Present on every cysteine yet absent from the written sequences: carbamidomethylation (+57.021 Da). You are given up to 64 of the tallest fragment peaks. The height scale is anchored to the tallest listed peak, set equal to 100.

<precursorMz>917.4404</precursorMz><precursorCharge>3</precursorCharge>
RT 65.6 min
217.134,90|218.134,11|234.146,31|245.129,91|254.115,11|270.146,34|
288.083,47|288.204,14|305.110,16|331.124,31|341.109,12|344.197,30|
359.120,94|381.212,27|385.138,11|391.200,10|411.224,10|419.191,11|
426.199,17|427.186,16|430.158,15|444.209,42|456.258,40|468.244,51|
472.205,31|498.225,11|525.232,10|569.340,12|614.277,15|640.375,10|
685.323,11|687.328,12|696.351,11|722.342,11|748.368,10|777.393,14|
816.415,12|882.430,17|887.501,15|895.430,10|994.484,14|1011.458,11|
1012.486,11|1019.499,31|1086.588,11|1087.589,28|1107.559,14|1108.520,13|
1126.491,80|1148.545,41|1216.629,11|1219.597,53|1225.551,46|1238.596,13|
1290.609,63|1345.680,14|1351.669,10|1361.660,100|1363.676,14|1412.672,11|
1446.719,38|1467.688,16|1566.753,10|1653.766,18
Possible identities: {"SSPFVEVDVHSVELVDEGEEVSFSK": "99%"}
Modifications: none; Elemental formula: C121H184N28O45; Monoisotopic mass: 2749.2970 Da; Precursor mass error: +0.8 ppm; Explained intensity: 25%; Bonds covered: 13 of 24; Organism: Sordaria macrospora; Observed mass: 2749.299 Da; Residues the ladder does not order: S1-F4, V5-H10, G18-E19, E20-V21, S24-K25
Identified fragments: y2 = 234.146, y3 = 381.212, y4 = 468.244, y6 = 696.351, y8 = 882.430, y9 = 1011.458, y10 = 1126.491, y11 = 1225.551, y13 = 1467.688, y14 = 1566.753, y15 = 1653.766, b4 = 419.191, b13 = 1412.672, y20-NH3(2+) = 1108.520, b3-H2O = 254.115, a4 = 391.200, int. PFV = 344.197

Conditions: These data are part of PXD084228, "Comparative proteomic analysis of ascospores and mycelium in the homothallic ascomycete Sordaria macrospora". This one is from Sordaria macrospora. Experimental condition: genotype: wild type; medium: SWG medium. Proteins were proteolysed with trypsin. MS instrument: Q Exactive HF | fragmentation: HCD.